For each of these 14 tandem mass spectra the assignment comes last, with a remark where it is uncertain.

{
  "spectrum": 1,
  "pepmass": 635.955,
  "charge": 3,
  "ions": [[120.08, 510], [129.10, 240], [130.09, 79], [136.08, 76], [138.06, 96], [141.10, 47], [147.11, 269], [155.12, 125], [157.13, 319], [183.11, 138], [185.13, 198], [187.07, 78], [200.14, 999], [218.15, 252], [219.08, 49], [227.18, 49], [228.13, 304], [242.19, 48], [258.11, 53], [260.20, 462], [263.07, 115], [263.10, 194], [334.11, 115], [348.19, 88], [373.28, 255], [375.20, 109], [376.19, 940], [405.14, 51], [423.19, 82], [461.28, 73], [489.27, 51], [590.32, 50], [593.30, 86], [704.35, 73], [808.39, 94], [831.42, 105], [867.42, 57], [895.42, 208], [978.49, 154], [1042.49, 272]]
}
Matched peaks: no assignments
Ranking: unknown

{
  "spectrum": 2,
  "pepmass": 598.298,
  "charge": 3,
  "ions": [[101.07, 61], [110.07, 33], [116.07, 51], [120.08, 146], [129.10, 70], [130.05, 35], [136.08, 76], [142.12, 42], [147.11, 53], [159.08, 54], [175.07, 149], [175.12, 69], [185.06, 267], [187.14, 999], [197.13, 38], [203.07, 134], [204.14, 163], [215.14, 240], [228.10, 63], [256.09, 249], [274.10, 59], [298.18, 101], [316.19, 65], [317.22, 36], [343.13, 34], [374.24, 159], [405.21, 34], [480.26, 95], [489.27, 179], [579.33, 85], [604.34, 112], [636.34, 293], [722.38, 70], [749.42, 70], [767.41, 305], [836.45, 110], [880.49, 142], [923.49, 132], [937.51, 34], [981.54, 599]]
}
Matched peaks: y1 +R at 175.12 | y4 +FAS at 480.26 | y5 +V at 579.33 | y6 +E(me) at 722.38 | a2 at 159.08 | imm. F at 120.08
Ranking: {"EGNERAETALE(me)VFASR": "35%"}

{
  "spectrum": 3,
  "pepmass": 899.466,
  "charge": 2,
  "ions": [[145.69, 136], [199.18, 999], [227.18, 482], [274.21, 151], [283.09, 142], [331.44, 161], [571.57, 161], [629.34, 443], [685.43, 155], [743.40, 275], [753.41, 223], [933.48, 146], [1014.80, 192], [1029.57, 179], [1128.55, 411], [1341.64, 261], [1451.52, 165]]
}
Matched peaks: y5 at 629.34 | y6 +N at 743.40 | y9 +QEQ at 1128.55 | b2 +LI at 227.18 | a2 at 199.18
Ranking: {"LIETGGVQEQNPE(me)ELK": "15%", "LIETGGVQEQNPEE(me)LK": "15%"}

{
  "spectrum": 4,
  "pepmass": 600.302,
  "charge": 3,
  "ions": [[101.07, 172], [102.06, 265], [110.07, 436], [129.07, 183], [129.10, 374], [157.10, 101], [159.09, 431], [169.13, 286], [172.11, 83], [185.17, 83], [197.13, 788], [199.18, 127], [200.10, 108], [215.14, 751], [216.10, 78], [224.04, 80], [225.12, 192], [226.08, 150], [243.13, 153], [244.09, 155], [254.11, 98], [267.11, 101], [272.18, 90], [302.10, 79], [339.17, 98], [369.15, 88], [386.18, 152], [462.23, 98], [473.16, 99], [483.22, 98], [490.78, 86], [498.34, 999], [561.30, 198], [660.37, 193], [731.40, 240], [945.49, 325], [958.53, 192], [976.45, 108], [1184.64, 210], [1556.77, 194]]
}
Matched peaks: y4 at 498.34 | y9 at 1184.64 | y12 +ENE at 1556.77 | b2 +EI at 243.13 | y1-NH3 at 172.11 | y8-H2O++ at 490.78 | b2-H2O at 225.12 | a1 at 102.06 | a2 at 215.14 | imm. Q at 101.07 | imm. W at 159.09
Ranking: {"EIENEWEQKDPLVR(me)": "35%"}

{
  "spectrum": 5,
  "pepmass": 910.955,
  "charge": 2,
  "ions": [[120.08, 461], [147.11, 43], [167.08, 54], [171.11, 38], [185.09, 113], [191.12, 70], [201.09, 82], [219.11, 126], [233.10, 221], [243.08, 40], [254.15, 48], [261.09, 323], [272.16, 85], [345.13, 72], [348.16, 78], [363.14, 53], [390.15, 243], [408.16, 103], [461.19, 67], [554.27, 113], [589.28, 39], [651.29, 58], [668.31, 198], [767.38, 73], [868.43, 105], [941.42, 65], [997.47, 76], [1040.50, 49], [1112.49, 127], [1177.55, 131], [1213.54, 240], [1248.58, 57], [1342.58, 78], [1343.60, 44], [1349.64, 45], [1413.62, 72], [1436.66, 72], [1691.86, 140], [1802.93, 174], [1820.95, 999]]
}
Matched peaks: y7 at 941.42 | y9 +HV at 1177.55 | y9++ at 589.28 | y10 +A at 1248.58 | y11 +T at 1349.64 | y12 +S at 1436.66 | b2 +GI at 171.11 | b3 +T at 272.16 | b3-H2O at 254.15
Ranking: {"GITISTAHVEYE(me)TETR": "10%", "GITISTAHVE(me)YETETR": "10%", "GITISTAHVEYETE(me)TR": "10%"}

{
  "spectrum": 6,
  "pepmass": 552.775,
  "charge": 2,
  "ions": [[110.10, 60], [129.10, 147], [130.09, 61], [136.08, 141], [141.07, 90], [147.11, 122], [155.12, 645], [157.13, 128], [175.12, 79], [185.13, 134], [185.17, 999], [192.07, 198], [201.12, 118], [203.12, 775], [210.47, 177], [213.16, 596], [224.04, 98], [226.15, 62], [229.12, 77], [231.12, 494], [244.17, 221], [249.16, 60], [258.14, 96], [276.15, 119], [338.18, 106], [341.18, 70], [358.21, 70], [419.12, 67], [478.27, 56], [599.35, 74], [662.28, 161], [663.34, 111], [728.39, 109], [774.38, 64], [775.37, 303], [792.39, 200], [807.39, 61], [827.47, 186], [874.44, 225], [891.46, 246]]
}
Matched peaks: y1 +K at 147.11 | y2 +P at 244.17 | y5 +C[+71.0371]EN[+0.9840] at 662.28 | y6 +I at 775.37 | y7 +V at 874.44 | b2 +VM at 231.12 | y1-H2O at 129.10 | y1-NH3 at 130.09 | y2-H2O at 226.15 | y3-H2O at 341.18 | a2 at 203.12 | int. C[+71.0371]EN[+0.9840] at 419.12
Ranking: {"VMVIC[+71.0371]EN[+0.9840]PK": "40%"}

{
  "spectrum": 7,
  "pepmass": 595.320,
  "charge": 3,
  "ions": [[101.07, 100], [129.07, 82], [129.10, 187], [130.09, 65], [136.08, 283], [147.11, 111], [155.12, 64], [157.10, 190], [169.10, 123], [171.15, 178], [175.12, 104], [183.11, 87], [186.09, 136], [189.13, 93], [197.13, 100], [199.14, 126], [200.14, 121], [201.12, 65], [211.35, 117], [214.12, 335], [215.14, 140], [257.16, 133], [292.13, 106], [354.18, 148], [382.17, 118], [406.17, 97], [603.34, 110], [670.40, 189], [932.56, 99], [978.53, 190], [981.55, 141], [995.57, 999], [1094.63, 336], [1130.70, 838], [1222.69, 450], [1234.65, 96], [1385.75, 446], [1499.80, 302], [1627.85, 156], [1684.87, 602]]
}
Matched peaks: y1 +R at 175.12 | y5 at 670.40 | y8 +PVE at 995.57 | y9 +V at 1094.63 | y10 +Q at 1222.69 | y11 +Y at 1385.75 | y12 +N at 1499.80 | y14 +GA at 1627.85 | y15 +G at 1684.87 | b2 +VG at 157.10 | b3 +G at 214.12 | y8-NH3 at 978.53 | y10-NH3++ at 603.34 | b5-NH3 at 382.17 | a2 at 129.10 | int. GA at 129.07 | int. AN at 186.09 | int. VP at 197.13 | int. YQ at 292.13 | int. NYQ at 406.17 | imm. Q at 101.07 | imm. Y at 136.08
Ranking: {"VGGANYQVPVEVRPE(me)R": "40%", "VGGANYQVPVEVR(me)PER": "35%", "VGGANYQVPVE(me)VRPER": "10%"}

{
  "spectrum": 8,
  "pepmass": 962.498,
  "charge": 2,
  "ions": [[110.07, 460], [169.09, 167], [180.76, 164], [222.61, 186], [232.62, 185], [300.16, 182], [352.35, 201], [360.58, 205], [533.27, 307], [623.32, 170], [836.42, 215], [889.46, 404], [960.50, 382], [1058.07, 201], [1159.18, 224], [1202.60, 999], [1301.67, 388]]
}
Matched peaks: y4 at 533.27 | y8 at 889.46 | y9 +A at 960.50 | y11 +NQ at 1202.60 | y12 +V at 1301.67 | b6 at 623.32 | b8 +VN at 836.42 | imm. H at 110.07
Ranking: {"DVLGTHVNQAGSLVTE(me)NR": "35%"}

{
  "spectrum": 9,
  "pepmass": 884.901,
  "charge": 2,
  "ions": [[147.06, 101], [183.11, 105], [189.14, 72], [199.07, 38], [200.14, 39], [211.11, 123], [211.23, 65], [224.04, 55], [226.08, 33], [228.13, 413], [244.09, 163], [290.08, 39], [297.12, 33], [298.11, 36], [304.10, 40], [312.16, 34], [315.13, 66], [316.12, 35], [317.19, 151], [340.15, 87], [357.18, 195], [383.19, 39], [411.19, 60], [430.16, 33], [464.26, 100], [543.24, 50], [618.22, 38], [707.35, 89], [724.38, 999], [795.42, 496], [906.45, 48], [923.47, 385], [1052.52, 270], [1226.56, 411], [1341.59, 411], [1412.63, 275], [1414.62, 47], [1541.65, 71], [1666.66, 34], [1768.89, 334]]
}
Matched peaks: y1 +R[+14.0157] at 189.14 | y2 +Q at 317.19 | y3 +F at 464.26 | y5 +PY at 724.38 | y6 +A at 795.42 | y7 +Q at 923.47 | y8 +E at 1052.52 | y9 +C[+71.0371] at 1226.56 | y10 +D at 1341.59 | y11 +A at 1412.63 | b2 +LN at 228.13 | b3 +E at 357.18 | b5 +AD at 543.24 | y5-NH3 at 707.35 | y7-NH3 at 906.45 | b2-NH3 at 211.11 | b3-NH3 at 340.15 | b4-NH3 at 411.19 | a2 at 200.14 | int. NE-H2O at 226.08 | int. NE at 244.09 | int. DC[+71.0371] at 290.08 | int. NEA-H2O at 297.12 | int. EAD-H2O at 298.11 | int. C[+71.0371]E at 304.10 | int. NEA at 315.13 | int. EAD at 316.12 | int. NEAD at 430.16
Ranking: {"LNEADC[+71.0371]EQAPYFQR[+14.0157]": "40%"}

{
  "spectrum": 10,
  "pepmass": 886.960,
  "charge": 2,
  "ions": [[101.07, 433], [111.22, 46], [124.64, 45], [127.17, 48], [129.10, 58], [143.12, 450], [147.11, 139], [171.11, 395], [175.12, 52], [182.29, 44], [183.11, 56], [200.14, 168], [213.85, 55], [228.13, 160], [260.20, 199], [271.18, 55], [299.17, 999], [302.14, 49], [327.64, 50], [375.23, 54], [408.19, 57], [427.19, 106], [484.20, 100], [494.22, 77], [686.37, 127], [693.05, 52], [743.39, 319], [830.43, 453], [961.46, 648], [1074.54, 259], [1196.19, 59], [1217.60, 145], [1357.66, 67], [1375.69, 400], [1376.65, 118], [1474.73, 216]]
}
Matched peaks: y1 +K at 147.11 | y2 +I at 260.20 | y3 +D at 375.23 | y6 +PE(me)A at 686.37 | y7 +G at 743.39 | y8 +S at 830.43 | y9 +M at 961.46 | y10 +I at 1074.54 | y11 +E(me) at 1217.60 | y13 +GT at 1375.69 | y14 +V at 1474.73 | b2 +GI at 171.11 | b3 +Q at 299.17 | y1-H2O at 129.10 | y13-H2O at 1357.66 | a2 at 143.12 | a3 at 271.18 | int. QV-CO at 200.14 | int. QV at 228.13 | imm. Q at 101.07
Ranking: {"GIQVGTE(me)IMSGPE(me)ADIK": "85%", "GIQVGTE(me)IMSGPEAD(me)IK": "5%"}
Bonds covered: 12 of 16

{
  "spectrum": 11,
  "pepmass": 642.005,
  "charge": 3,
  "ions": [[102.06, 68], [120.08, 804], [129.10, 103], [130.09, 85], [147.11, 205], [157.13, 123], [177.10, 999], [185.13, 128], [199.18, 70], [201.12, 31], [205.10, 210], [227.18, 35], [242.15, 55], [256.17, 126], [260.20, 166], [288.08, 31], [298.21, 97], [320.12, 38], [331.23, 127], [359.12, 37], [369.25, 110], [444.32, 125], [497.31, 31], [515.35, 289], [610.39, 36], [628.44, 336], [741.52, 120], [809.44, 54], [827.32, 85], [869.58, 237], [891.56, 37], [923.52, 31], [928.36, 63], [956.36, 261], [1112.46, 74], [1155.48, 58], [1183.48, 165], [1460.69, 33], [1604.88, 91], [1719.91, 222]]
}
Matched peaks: y1 +K at 147.11 | y2 +L at 260.20 | y3 +A at 331.23 | y4 +L at 444.32 | y5 +A at 515.35 | y6 +I at 628.44 | y7 +I at 741.52 | y9 +GA at 869.58 | y16 at 1604.88 | y17 +D at 1719.91 | b2 +GF at 205.10 | b3 +D at 320.12 | b9 at 956.36 | b11 +VG at 1112.46 | b12 +A at 1183.48 | y1-H2O at 129.10 | y1-NH3 at 130.09 | a2 at 177.10 | a9 at 928.36 | int. AL-CO at 157.13 | int. AL at 185.13 | int. II-CO at 199.18 | int. II at 227.18 | int. GAI at 242.15 | int. ALA at 256.17 | int. DGD at 288.08 | int. AII at 298.21 | int. DGDA at 359.12 | int. AIIA at 369.25 | imm. E at 102.06 | imm. F at 120.08
Ranking: {"GFDGDALEEVGAIIALALK with a sodium ion in place of a proton (+21.982 Da) (unlocalised)": "90%"}

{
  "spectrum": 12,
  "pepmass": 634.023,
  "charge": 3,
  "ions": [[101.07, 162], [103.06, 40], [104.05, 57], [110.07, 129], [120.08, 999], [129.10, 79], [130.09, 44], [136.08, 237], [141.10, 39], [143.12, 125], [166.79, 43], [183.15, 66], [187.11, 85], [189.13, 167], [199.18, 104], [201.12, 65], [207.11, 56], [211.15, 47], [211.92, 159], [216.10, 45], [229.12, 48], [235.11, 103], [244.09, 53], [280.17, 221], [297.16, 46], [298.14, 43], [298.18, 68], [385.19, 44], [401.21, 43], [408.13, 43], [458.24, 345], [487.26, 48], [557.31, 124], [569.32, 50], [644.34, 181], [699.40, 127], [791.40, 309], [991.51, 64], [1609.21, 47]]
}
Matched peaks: y1 +R(me) at 189.13 | y3 +PD at 401.21 | y4 +G at 458.24 | y5 +V at 557.31 | y6 +S at 644.34 | y7 +F at 791.40 | y9 +SI at 991.51 | b2 +VS at 187.11 | b7 at 699.40 | y9-H2O++ at 487.26 | b3-H2O at 297.16 | b3-NH3 at 298.14 | int. LS at 201.12 | int. FS-CO at 207.11 | int. SQ at 216.10 | int. FS at 235.11 | int. PLS-H2O at 280.17 | int. PLS at 298.18 | imm. Q at 101.07 | imm. F at 120.08
Ranking: {"VSQLTGIPLSIFSVGPDR(me)": "80%", "VSQLTGIPLSIFSVGPD(me)R": "10%"}

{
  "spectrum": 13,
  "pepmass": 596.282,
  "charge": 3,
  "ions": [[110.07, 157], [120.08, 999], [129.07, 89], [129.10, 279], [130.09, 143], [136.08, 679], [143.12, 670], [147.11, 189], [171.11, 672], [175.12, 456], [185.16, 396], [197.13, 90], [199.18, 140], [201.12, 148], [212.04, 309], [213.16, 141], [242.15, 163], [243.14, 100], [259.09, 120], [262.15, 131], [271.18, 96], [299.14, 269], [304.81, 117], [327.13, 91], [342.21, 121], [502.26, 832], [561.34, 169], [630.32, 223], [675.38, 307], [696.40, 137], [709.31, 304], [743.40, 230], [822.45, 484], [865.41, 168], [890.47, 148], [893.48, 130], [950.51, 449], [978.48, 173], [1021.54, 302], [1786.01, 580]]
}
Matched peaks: y1 +R at 175.12 | y2 +S at 262.15 | y4 +PE(me) at 502.26 | y5 +Q at 630.32 | y6 +I at 743.40 | y7 +F at 890.47 | b2 +YY at 327.13 | a2 at 299.14 | imm. F at 120.08 | imm. Y at 136.08
Ranking: {"YYEENPTFIQPE(me)SR": "90%"}
Bonds covered: 7 of 13

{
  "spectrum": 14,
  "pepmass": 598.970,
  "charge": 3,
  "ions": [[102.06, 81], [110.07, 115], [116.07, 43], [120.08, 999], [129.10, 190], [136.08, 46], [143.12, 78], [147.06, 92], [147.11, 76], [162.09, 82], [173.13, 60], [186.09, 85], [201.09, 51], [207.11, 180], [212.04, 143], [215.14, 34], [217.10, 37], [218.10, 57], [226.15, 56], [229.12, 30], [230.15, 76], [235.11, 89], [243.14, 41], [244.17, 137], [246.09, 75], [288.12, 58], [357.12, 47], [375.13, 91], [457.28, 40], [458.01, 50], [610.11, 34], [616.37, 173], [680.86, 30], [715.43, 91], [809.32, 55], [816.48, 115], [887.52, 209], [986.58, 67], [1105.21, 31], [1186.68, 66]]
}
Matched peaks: y1 +K at 147.11 | y2 +P at 244.17 | y5 +E[+14.0157]TK at 616.37 | y6 +V at 715.43 | y7 +T at 816.48 | y8 +A at 887.52 | y9 +V at 986.58 | y11 +AE at 1186.68 | y12++ +C[+71.0371] at 680.86 | b2 +FS at 235.11 | b7 at 809.32 | y1-H2O at 129.10 | y2-H2O at 226.15 | b2-H2O at 217.10 | a2 at 207.11 | int. EA at 201.09 | int. VE[+14.0157]-CO at 215.14 | int. AC[+71.0371]-CO at 218.10 | int. EV at 229.12 | int. TK at 230.15 | int. VE[+14.0157] at 243.14 | int. AC[+71.0371] at 246.09 | int. SEA at 288.12 | int. EAC[+71.0371]-H2O at 357.12 | int. EAC[+71.0371] at 375.13 | imm. E at 102.06 | imm. F at 120.08
Ranking: {"FSEAC[+71.0371]AEVATVE[+14.0157]TKPK": "35%"}

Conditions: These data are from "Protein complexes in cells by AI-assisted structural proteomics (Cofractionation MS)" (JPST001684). The specimen is from Bacillus subtilis subsp. subtilis str. 168. Peptides were generated by digestion with trypsin. Data acquired on Q Exactive.